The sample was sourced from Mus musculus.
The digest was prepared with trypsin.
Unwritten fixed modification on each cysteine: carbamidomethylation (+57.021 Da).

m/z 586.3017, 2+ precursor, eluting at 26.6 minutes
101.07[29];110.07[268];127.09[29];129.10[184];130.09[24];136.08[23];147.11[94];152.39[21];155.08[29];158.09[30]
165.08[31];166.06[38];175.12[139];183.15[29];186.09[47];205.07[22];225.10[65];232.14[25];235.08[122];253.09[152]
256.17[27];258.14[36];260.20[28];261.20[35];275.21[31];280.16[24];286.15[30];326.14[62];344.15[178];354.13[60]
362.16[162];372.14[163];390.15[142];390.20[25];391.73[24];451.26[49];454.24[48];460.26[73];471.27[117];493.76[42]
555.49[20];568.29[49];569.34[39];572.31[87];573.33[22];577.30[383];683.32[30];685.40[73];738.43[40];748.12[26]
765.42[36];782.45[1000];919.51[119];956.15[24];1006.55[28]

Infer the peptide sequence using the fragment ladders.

A neutral mass of 1170.589 Da follows from the precursor at m/z 586.3017 with charge 2+.

y ladder as read from the C-terminus, with water plus a proton (19.018) as the base:
y1 175.12: +156.10 = R
y 471.27: +296.15 = a gap (residues unknown)
y 572.31: +101.04 = T
y 685.40: +113.09 = L/I
y 782.45: +97.05 = P
y 919.51: +137.06 = H
y 1006.55: +87.04 = S
The last y ion falls 165.05 short of MH+, which corresponds to H with the terminal +27.99

For the b series, read from the N-terminus and start from a proton (1.007):
b1 166.06: +165.05 = H with the terminal +27.99
b2 253.09: +87.03 = S
b3 390.15: +137.06 = H

Reading, N- to C-terminus: [Formyl]-HSHPLT<gap 296.15>R (unresolved stretches are given as masses). Leu and Ile weigh the same, so both are written L.

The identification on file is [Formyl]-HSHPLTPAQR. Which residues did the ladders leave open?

- PAQ: calculated 296.148, observed 296.15
The peptide's calculated mass is 1170.589 Da.

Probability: 90%
Peak identities:
782.45 y7
577.30 prec-H2O(2+)
110.07 imm H
372.14 b3-H2O
362.16 a3
253.09 b2
390.15 b3
175.12 y1
235.08 b2-H2O
919.51 y8
471.27 y4
572.31 y5
460.26 y8(2+)
685.40 y6
225.10 a2
451.26 y8-H2O(2+)
454.24 y4-NH3
166.06 b1
765.42 y7-NH3
158.09 y1-NH3
683.32 b6-H2O
286.15 y2-NH3
101.07 imm Q
1006.55 y9
391.73 y7(2+)